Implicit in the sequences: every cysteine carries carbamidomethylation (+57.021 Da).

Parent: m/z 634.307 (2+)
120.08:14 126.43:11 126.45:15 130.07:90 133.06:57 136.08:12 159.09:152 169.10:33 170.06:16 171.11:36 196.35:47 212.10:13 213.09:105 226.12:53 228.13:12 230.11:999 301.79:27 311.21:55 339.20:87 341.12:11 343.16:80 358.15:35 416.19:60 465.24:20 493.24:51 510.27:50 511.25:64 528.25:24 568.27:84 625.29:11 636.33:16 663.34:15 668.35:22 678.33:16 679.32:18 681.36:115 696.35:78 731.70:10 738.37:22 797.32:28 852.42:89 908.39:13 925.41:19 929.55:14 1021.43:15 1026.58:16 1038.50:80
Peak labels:
m/z 133.06: y1
m/z 230.11: y2
m/z 416.19: y3
m/z 171.11: b2
m/z 228.13: b3
m/z 343.16: b4
m/z 511.25: b6
m/z 568.27: b7
m/z 681.36: b8
m/z 738.37: b9
m/z 852.42: b10
m/z 1038.50: b11
m/z 212.10: y2-H2O
m/z 213.09: y2-NH3
m/z 493.24: b6-H2O
m/z 663.34: b8-H2O
m/z 625.29: prec-H2O^2
m/z 169.10: PA internal
m/z 226.12: PAG internal
m/z 339.20: PAGL internal
m/z 358.15: GNW internal
m/z 510.27: PAGLGN internal
m/z 159.09: imm. W
Candidate: IGGDPAGLGNWPN (very high)
Chemical formula: C56H82N16O18
Intensity explained: 79%
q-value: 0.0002
Cleavage: one end was not made by the enzyme
Residues whose order the peaks leave open: I1-G2, P5-A6

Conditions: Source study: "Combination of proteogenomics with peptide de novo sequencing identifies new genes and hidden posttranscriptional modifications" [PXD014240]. In terms of species, the sample is from Sordaria macrospora. Sample conditions: strain: R19027 (wild type); genotype: wild type; genome: PRJNA391581; material: mycelium; time: 7 days; medium: BMM liquid medium; method: trypsin digestion, pH 8. The digesting enzyme was trypsin.